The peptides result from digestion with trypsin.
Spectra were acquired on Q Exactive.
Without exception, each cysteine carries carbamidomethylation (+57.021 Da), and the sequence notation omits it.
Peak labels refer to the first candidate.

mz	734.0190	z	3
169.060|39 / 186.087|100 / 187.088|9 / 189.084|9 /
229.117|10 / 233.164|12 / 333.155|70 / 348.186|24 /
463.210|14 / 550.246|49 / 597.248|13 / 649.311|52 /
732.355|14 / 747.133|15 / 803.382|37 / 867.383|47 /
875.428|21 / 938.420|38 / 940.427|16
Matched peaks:
y3+ 348.186
y4+ 463.210
y5+ 550.246
y6+ 649.311
y8+ 867.383
y9+ 938.420
b2+ 186.087
b3+ 333.155
y8-CH4SO+ 803.382
b2-NH3+ 169.060
int(ST) 189.084
int(ID) 229.117
b2+ isotope 187.088
Plausible peptides:
1. GQFISTSEIDALAAM(ox)VSDSNK (confidence 90%)
Mods: oxidation on M15
Molecular formula: C92H150N24O36S
Monoisotopic mass: 2199.0365 Da
Mass error: -0.6 ppm
Share of listed intensity explained: 85%
Cleavages seen: 8 of 20
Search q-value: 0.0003
Order not shown by the fragments: G1-Q2, I4-L12, A14-M15, S19-K21